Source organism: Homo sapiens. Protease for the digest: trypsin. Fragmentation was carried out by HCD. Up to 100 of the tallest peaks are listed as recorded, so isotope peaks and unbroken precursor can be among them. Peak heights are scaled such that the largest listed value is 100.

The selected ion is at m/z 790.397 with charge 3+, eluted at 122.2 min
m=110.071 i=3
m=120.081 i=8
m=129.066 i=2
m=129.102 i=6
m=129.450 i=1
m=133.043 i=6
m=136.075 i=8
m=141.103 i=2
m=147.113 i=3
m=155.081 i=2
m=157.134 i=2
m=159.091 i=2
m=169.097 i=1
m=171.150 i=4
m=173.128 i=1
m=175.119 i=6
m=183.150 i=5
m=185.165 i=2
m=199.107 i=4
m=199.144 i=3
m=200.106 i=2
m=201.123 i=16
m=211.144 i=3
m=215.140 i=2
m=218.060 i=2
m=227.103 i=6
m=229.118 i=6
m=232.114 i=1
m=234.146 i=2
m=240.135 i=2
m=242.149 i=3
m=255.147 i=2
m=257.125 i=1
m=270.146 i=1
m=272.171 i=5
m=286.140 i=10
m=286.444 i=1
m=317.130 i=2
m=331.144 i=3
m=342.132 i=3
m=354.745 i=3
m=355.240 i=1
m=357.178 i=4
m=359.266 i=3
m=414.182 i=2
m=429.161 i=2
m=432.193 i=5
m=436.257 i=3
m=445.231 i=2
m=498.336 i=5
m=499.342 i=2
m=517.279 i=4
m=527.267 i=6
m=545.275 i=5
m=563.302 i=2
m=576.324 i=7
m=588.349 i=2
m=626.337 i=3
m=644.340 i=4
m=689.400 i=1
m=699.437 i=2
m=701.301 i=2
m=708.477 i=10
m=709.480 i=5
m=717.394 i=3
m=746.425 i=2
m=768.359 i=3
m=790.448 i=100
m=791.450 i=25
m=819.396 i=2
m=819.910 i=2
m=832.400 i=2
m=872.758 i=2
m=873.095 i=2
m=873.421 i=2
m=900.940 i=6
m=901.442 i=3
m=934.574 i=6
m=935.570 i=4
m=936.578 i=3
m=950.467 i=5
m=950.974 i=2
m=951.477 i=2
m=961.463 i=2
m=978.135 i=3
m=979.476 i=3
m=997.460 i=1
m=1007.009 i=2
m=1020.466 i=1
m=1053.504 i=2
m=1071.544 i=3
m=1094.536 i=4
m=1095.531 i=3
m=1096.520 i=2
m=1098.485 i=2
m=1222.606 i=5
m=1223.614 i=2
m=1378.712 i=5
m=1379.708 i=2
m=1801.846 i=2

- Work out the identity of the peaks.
  120.081: imm(F)
133.043: imm(C(cam))
136.075: imm(Y)
175.119: y1+
201.123: a2+
229.118: b2+
242.149: LGA internal
286.140: b3+
317.130: C[Carbamidomethyl]VG internal
357.178: b4+
588.349: y5+
717.394: y6+
819.396: y14++
832.400: y7+
900.940: y15++
901.442: y15++ M+1
950.467: y16++
950.974: y16++ M+1
951.477: y16++ M+2
961.463: y8-H2O+
979.476: y8+
997.460: b18-NH3++
1007.009: y17++
1053.504: b19-H2O++
1222.606: y10+
1223.614: y10+ M+1
1378.712: y12+
1379.708: y12+ M+1

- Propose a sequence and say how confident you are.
  DLGAIVYC[Carbamidomethyl]VGVKDFN[Deamidated]ETQLAR
Confidence: 95%

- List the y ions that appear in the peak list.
  y1, y5, y6, y7, y8, y10, y12, y14, y15, y16 and y17.

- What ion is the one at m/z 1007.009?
  m/z 1007.009, ion y17++, the last 17 residues (IVYCVGVKDFNETQLAR), charge 2+.